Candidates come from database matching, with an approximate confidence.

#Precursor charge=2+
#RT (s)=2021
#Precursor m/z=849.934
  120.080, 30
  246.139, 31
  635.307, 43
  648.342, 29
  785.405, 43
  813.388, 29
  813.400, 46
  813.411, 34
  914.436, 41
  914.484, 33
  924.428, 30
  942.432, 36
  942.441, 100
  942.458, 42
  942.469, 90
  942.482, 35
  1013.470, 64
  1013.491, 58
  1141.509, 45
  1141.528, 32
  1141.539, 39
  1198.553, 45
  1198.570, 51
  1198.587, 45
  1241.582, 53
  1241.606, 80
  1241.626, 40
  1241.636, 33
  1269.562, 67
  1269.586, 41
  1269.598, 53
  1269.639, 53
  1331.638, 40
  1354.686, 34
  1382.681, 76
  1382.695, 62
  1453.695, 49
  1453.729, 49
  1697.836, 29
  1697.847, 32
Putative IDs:
1) FGRFASFEAQGALANI (99%)
PTMs: none
Monoisotopic mass: 1697.8526 Da
Intensity explained: 39%
Bond coverage: 8 of 15
From protein: HLA class II histocompatibility antigen, DR alpha chain (HLA-DRA, P01903)
Position in protein: 73-88
Protein's organism: Homo sapiens
Order not shown by the fragments: F1-F7, N15-I16
Peak labels: F immonium at 120.080 | b12++ at 635.307 | a7 at 785.405 | b7 at 813.400 | b8-H2O at 924.428 | b8 at 942.441 | b9 at 1013.491 | b10 at 1141.539 | b11 at 1198.570 | a12 at 1241.606 | b12 at 1269.598 | a13 at 1354.686 | b13 at 1382.681 | b14 at 1453.729

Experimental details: This one is from Homo sapiens. Recorded for this sample: run type: fraction series; strain: IHW09052; material: HLA-homozygous B lymphoblastoid cells; medium: RPMI with 15% fetal bovine serum and sodium pyruvate; extract: HLA-DQ-bound peptides (SPVL3 antibody affinity eluate); fraction: RP-HPLC fraction 24. Was there a digestion step? No, the peptides were measured without protease treatment. Acquisition was done on TripleTOF 5600.